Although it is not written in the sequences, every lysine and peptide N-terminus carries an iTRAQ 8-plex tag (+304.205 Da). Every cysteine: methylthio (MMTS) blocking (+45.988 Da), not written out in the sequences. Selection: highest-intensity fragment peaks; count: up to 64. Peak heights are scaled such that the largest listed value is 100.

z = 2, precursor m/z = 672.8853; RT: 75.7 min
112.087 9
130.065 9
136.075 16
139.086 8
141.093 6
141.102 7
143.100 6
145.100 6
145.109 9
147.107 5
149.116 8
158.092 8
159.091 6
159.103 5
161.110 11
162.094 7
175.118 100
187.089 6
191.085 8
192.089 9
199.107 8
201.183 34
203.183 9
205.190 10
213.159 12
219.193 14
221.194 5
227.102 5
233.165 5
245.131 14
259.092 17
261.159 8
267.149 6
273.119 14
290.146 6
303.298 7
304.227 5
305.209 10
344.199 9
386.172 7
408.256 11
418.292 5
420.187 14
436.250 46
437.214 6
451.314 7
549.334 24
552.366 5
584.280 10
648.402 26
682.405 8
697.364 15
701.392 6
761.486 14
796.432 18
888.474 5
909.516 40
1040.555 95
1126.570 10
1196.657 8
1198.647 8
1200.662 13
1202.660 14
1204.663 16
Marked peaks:
- 112.09: imm R-NH3
- 158.09: y1-NH3
- 175.12: y1
- 273.12: y2-NH3
- 290.15: y2
- 305.21: cleaved tag
- 408.26: a1
- 420.19: y3-NH3
- 436.25: b1
- 437.21: y3
- 549.33: b2
- 584.28: y4
- 648.40: b3
- 697.36: y5
- 761.49: b4
- 796.43: y6
- 909.52: y7
Possible peptides: {"MLVLFFDR": "confident"}
Modified residues: only the fixed ones | Formula: C57[13C]7H101N14[15N]O14S | Calculated monoisotopic mass: 1343.7578 Da | Intensity explained: 42% | Bonds covered: 7 of 7 | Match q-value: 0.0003

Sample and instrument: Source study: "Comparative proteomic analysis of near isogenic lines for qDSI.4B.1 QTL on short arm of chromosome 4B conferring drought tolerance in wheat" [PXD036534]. The sample is from Triticum aestivum. Near-isogenic wheat lines differing at the drought tolerance QTL qDSI.4B.1 on chromosome 4BS (tolerant versus susceptible isolines) were grown under well-watered or drought stress conditions, and flag leaves were sampled 7 days after anthesis. Leaf proteomes were compared by iTRAQ 8-plex labelling to find proteins behind the tolerance, with three biological replicates. Experimental condition: strain: near-isogenic line pair qDSI.4B.1-8; material: flag leaf; time: 7 days after anthesis; fraction: 8. Proteolytic enzyme: trypsin. What were the spectra measured on? Q Exactive HF.